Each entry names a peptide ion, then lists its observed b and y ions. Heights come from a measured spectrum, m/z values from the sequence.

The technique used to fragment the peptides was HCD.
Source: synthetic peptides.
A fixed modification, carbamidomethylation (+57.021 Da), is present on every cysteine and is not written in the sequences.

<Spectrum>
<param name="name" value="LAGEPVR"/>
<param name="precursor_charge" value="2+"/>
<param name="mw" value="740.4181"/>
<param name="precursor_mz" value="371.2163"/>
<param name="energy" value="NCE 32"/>
<mass_to_charge>175.119 185.128 242.150 371.240 500.283 628.341</mass_to_charge>
<h>13 1 31 15 100 49</h>
<assignment>"y1+" "b2+" "b3+" "y3+" "y4+" "y6+"</assignment>
</Spectrum>

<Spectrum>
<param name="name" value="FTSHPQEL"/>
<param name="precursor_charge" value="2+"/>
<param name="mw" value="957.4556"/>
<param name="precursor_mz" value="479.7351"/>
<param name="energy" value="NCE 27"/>
<mass_to_charge>132.102 249.123 261.145 349.666 389.203 414.188 473.214 486.256 570.267 623.315 698.326 710.347 811.394 827.368</mass_to_charge>
<h>63 50 9 17 3 46 41 100 4 6 54 87 71 82</h>
<assignment>"y1+" "b2+" "y2+" "b6++" "y3+" "b7++" "b4+" "y4+" "b5+" "y5+" "b6+" "y6+" "y7+" "b7+"</assignment>
</Spectrum>

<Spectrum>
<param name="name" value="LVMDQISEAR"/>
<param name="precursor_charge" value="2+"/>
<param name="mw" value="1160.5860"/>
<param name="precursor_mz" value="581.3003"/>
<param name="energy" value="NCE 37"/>
<mass_to_charge>175.119 213.160 246.156 375.199 459.227 462.231 475.224 575.315 587.286 703.373 818.400 949.441 1048.509</mass_to_charge>
<h>17 36 28 4 1 37 1 26 1 48 51 100 13</h>
<assignment>"y1+" "b2+" "y2+" "y3+" "b4+" "y4+" "y8++" "y5+" "b5+" "y6+" "y7+" "y8+" "y9+"</assignment>
</Spectrum>

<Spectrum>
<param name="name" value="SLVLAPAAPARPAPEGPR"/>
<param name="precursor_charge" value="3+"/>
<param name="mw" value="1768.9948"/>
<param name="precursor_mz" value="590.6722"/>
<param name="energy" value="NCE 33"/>
<mass_to_charge>165.100 175.119 201.123 272.172 300.192 329.193 413.276 484.313 524.288 555.289 559.807 595.325 643.852 679.370 723.378 735.912 785.447</mass_to_charge>
<h>1 10 43 6 25 12 4 2 4 1 3 6 100 43 3 46 20</h>
<assignment>"y3++" "y1+" "b2+" "y2+" "b3+" "y3+" "b4+" "b5+" "y10++" "y5+" "y11++" "y12++" "y13++" "y14++" "y7+" "y15++" "y16++"</assignment>
</Spectrum>

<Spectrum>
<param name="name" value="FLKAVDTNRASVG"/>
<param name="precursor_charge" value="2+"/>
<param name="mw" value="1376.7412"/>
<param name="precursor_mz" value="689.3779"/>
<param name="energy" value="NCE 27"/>
<mass_to_charge>175.108 261.160 389.255 460.292 489.278 523.293 558.812 559.302 602.328 603.321 615.844 651.862 674.387 704.369 819.396 918.464 989.501 1045.579 1116.616 1117.596 1203.648</mass_to_charge>
<h>2 12 11 34 2 4 6 100 17 4 14 18 13 29 46 51 81 1 1 24 1</h>
<assignment>"y2+" "b2+" "b3+" "b4+" "y5+" "b9++" "b10++" "y11++" "b11++" "y6+" "y12++" "b12++" "b6+" "y7+" "y8+" "y9+" "y10+" "b9+" "b10+" "y11+" "b11+"</assignment>
</Spectrum>

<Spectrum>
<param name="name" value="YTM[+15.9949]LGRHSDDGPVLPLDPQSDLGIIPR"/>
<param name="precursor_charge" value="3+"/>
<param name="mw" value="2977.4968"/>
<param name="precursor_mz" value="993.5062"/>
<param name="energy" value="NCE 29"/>
<mass_to_charge>175.119 272.172 385.256 548.311 555.361 625.267 668.445 673.793 710.893 723.328 767.435 779.870 870.504 942.451 1095.616 1210.643 1420.779 1533.864 1558.732</mass_to_charge>
<h>13 19 5 18 8 31 14 40 36 78 9 48 12 11 100 12 74 9 18</h>
<assignment>"y1+" "y2+" "y3+" "y10++" "y5+" "b11++" "y6+" "b12++" "y13++" "b13++" "y14++" "b14++" "y8+" "b17++" "y10+" "y11+" "y13+" "y14+" "b14+"</assignment>
</Spectrum>

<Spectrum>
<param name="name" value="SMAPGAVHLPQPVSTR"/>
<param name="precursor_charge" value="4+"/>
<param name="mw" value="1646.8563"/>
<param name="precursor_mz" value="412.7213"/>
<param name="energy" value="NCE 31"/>
<mass_to_charge>175.119 219.080 276.167 280.164 290.117 363.199 376.181 387.170 392.719 432.723 444.191 545.279 559.320 631.354 751.356 784.431 864.440 1089.551</mass_to_charge>
<h>23 93 2 38 28 100 3 3 5 17 3 2 82 3 3 18 7 2</h>
<assignment>"y1+" "b2+" "y2+" "y5++" "b3+" "y3+" "b8++" "b4+" "y7++" "b9++" "b5+" "b11++" "y5+" "y12++" "b8+" "y7+" "b9+" "b11+"</assignment>
</Spectrum>

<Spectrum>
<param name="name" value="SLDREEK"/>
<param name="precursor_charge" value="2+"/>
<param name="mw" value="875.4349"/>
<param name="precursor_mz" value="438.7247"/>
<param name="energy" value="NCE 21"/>
<mass_to_charge>147.113 201.123 276.155 281.153 316.150 338.667 365.672 395.209 472.251 561.299 601.294 676.326 730.337</mass_to_charge>
<h>34 24 77 8 14 7 4 6 3 24 100 50 63</h>
<assignment>"y1+" "b2+" "y2+" "y4++" "b3+" "y5++" "b6++" "y6++" "b4+" "y4+" "b5+" "y5+" "b6+"</assignment>
</Spectrum>

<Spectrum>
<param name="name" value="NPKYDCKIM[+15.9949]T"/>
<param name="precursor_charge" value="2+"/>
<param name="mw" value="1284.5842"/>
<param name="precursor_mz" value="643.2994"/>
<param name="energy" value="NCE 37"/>
<mass_to_charge>120.066 212.103 267.101 340.198 380.185 453.711 503.261 508.280 537.752 586.278 618.288 668.311 778.319 783.338 906.414 946.401 1074.496</mass_to_charge>
<h>25 33 100 29 26 17 48 32 60 53 35 72 31 55 34 97 38</h>
<assignment>"y1+" "b2+" "y2+" "b3+" "y3+" "b7++" "b4+" "y4+" "y8++" "y9++" "b5+" "y5+" "b6+" "y6+" "b7+" "y7+" "y8+"</assignment>
</Spectrum>

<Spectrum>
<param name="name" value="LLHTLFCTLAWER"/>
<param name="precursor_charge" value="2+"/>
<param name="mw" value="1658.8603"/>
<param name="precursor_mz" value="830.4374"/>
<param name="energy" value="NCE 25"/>
<mass_to_charge>175.119 304.162 364.234 465.282 490.241 561.278 578.366 674.362 717.353 725.434 773.895 775.410 885.465 935.440 986.513 1082.509 1099.597 1170.634 1195.593 1296.641 1356.713 1433.699</mass_to_charge>
<h>5 4 32 16 8 7 15 2 100 8 11 4 2 19 1 46 2 5 24 43 2 5</h>
<assignment>"y1+" "y2+" "b3+" "b4+" "y3+" "y4+" "b5+" "y5+" "y11++" "b6+" "y12++" "y6+" "b7+" "y7+" "b8+" "y8+" "b9+" "b10+" "y9+" "y10+" "b11+" "y11+"</assignment>
</Spectrum>